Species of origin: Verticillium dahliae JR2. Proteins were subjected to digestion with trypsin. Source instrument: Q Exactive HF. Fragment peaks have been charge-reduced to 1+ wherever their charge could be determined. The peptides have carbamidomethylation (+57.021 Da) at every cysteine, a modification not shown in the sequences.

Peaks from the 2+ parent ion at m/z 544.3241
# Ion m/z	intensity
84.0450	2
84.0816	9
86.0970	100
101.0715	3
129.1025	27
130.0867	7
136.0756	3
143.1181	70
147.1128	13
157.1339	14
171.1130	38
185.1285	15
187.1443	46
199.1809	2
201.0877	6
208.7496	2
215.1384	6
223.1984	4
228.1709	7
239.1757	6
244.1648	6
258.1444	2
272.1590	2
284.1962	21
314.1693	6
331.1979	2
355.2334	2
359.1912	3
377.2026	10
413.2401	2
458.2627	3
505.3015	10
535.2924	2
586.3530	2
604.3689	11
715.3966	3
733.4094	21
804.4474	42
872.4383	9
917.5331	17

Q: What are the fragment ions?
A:
m/z 147.1128: y1
m/z 377.2026: y3
m/z 505.3015: y4
m/z 604.3689: y5
m/z 733.4094: y6
m/z 804.4474: y7
m/z 917.5331: y8
m/z 171.1130: b2
m/z 284.1962: b3
m/z 355.2334: b4
m/z 129.1025: y1-H2O
m/z 130.0867: y1-NH3
m/z 258.1444: y2-H2O
m/z 359.1912: y3-H2O
m/z 586.3530: y5-H2O
m/z 715.3966: y6-H2O
m/z 143.1181: a2
m/z 157.1339: int(LA-CO)
m/z 185.1285: int(LA)
m/z 201.0877: int(AE)
m/z 228.1709: int(VK)
m/z 314.1693: int(LAE)
m/z 413.2401: int(LAEV)
m/z 458.2627: int(EVKT)
m/z 84.0450: imm. E-H2O
m/z 84.0816: imm. K-NH3
m/z 86.0970: imm. L/I

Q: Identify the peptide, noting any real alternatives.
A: GLLAEVKTEK - 99%

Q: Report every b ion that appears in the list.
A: b2, b3 and b4.

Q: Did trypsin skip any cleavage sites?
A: The count is 1, after K7.

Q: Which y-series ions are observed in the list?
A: y1, y3, y4, y5, y6, y7 and y8.